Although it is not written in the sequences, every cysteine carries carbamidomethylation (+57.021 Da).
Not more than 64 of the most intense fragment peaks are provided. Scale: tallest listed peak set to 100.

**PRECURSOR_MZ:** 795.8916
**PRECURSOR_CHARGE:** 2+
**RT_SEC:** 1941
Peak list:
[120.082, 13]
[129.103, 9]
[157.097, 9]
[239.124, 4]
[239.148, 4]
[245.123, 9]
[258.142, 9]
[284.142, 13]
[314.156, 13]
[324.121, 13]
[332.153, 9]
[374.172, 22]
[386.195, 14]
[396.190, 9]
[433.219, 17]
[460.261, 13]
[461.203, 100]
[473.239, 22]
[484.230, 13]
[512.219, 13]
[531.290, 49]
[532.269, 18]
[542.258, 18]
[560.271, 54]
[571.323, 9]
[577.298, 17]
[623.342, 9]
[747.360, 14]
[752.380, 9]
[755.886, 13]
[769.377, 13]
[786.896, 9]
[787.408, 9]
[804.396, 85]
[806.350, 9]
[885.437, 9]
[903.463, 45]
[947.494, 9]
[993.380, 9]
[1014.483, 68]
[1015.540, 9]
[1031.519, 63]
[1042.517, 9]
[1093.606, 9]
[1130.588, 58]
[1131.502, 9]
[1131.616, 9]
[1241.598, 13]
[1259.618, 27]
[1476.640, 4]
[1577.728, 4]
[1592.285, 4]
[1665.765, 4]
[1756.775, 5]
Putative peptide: SPFEVQVGSEAGQQK (0.99)
Precursor mass error: +0.1 ppm
Share of listed intensity explained: 73%
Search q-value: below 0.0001
Observed mass: 1589.769 Da
Order not shown by the fragments: P2-F3, S9-E10, G12-K15
Annotation:
- y4+, 460.261
- y5+, 531.290
- y7+, 747.360
- y8+, 804.396
- y9+, 903.463
- y10+, 1031.519
- y11+, 1130.588
- y12+, 1259.618
- y14++, 752.380
- b4+, 461.203
- b5+, 560.271
- b7+, 787.408
- y1-H2O+, 129.103
- y2-NH3+, 258.142
- y9-H2O+, 885.437
- y10-NH3+, 1014.483
- y12-H2O+, 1241.598
- b3-H2O+, 314.156
- b5-H2O+, 542.258
- b7-H2O+, 769.377
- a2+, 157.097
- parent-H2O++, 786.896
- internal-PFE, 374.172
- internal-PFEV, 473.239
- imm. F, 120.082

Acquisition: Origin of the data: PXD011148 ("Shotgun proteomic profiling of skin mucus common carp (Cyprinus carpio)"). The origin of the sample is Cyprinus carpio. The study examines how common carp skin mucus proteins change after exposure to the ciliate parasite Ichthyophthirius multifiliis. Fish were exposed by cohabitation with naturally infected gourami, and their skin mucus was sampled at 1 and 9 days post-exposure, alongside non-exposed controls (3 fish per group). Sample details: material: skin mucus; treatment: Ichthyophthirius multifiliis exposure by cohabitation; time: 9 days post-exposure; group: exposed 9 days. The sample was digested using trypsin. The instrument was TripleTOF 5600.